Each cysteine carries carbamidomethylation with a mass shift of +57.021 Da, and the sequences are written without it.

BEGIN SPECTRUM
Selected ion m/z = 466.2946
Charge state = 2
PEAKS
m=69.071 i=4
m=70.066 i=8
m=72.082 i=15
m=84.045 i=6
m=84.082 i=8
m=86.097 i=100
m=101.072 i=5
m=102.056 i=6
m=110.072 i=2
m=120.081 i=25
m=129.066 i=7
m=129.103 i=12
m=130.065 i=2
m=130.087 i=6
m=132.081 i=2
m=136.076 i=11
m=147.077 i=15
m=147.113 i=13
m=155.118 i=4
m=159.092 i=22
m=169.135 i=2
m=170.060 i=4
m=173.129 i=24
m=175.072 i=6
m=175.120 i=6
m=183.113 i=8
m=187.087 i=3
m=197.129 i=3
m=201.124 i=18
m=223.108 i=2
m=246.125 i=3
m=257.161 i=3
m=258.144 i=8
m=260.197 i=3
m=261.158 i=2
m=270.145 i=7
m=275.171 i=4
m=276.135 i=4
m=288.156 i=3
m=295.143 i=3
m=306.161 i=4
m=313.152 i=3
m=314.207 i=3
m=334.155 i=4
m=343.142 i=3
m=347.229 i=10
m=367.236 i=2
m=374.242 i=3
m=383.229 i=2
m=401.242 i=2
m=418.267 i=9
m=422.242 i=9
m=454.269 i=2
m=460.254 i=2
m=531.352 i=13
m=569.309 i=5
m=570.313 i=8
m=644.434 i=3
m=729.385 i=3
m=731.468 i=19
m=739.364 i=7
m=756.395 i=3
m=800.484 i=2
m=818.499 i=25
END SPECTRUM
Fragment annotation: [(84.082, "K-NH3 immonium"), (86.097, "L/I immonium"), (129.103, "y1-H2O+"), (130.087, "y1-NH3+"), (147.077, "SS-CO internal"), (147.113, "y1+"), (173.129, "a2+"), (175.072, "SS internal"), (183.113, "b2-H2O+"), (201.124, "b2+"), (260.197, "y2+"), (270.145, "b3-H2O+"), (288.156, "b3+"), (314.207, "y6-NH3++"), (347.229, "y3+"), (383.229, "b4-H2O+"), (401.242, "b4+"), (418.267, "y4+"), (531.352, "y5+"), (644.434, "y6+"), (731.468, "y7+"), (800.484, "y8-H2O+"), (818.499, "y8+")]
Candidates, best first:
1. ISSLLASLK | 99%
Modifications: none
Formula: C42H78N10O13
Theoretical neutral mass: 930.5750 Da
Error: -0.4 ppm
Backbone bonds with an ion: 8 of 8
From protein: Hsp90 chaperone protein kinase-targeting subunit (SMACR_01906, A0A8S8ZTC9)
Species: Sordaria macrospora
Precursor neutral mass: 930.575 Da
Order not fixed by the main ion series: none

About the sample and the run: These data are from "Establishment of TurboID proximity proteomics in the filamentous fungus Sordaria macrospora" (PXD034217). Sample from Sordaria macrospora. The study establishes TurboID-based proximity labeling (BioID) in the filamentous fungus Sordaria macrospora, using the STRIPAK complex interactor SCI1 as bait. Four biological replicates of a deletion strain complemented with SCI1-TurboID and four of a control strain expressing free TurboID were biotin-boosted, and biotinylated proteins were affinity-enriched and quantified label-free. Conditions of this sample: material: mycelium; medium: Sordaria Westergaard's medium with 50 nM biotin and 40 mg/L arginine; time: 4 days growth; treatment: biotin boost 10 µM, 30 min; extract: biotin affinity purification (Strep-Tactin). Cleavage enzyme: trypsin. Measurements were performed with Q Exactive HF as the instrument. Fragments with a clear isotope pattern were recalculated as singly charged ions.